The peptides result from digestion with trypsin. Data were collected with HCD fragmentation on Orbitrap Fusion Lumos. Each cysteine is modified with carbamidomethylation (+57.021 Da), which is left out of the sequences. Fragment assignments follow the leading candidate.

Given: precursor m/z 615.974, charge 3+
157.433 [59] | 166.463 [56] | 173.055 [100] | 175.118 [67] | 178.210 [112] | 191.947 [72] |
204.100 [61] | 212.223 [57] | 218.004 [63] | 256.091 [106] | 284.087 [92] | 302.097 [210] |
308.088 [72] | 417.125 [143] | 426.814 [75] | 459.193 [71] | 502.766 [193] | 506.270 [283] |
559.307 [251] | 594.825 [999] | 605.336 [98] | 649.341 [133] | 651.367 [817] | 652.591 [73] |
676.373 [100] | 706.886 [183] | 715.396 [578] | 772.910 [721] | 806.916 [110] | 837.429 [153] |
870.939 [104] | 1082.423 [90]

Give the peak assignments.
ion	m/z
b2	173.055
y1	175.118
b3-18	284.087
b3	302.097
b4	417.125
y9(2+)	502.766
y4	506.270
y10(2+)	559.307
y11(2+)	594.825
y5	605.336
y12(2+)	651.367
y6	676.373
y13-17(2+)	706.886
y13(2+)	715.396
y14(2+)	772.910
y15(2+)	837.429

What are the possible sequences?
DGEDQIALRGDAVYAPR
Posterior probability: 0.99
Runners-up: -

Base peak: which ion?
The ion observed at m/z 594.825 is y11(2+). It represents the last 11 residues (ALRGDAVYAPR), charge 2+.

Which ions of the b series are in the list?
b2, b3 and b4.

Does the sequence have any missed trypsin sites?
1, namely after R9.

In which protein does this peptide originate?
Polyketide synthase (pks, Q3L885), residues 1148 to 1164.